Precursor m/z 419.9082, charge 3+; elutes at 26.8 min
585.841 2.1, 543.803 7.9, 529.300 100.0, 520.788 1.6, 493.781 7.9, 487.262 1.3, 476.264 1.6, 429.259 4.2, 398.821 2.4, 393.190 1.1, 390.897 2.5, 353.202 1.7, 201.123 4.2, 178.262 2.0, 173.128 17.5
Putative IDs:
1. SLAERPKGMIR (firm)
Chemical formula: C53H96N18O15S; Precursor error: +0.4 ppm; Intensity explained: 91%; Cleavages seen: 5 of 10; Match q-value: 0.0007; Protein: Neuron navigator 1 (NAV1, Q8NEY1); Residues: 1035-1045
Fragment annotation:
ion	m/z
a2	173.128
b2	201.123
y9(3+)	353.202
y10(3+)	390.897
y7(2+)	429.259
y4	476.264
y8(2+)	493.781
y9-NH3(2+)	520.788
y9(2+)	529.300
y10(2+)	585.841

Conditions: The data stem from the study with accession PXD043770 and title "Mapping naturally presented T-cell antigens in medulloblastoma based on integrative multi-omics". The sample comes from Homo sapiens. Experimental condition: material: brain tumor tissue; clinical group: medulloblastoma; extract: HLA class I immunoprecipitation (W6/32). No digest: the peptides were measured without adding a protease. Setup: Orbitrap Fusion Lumos, CID.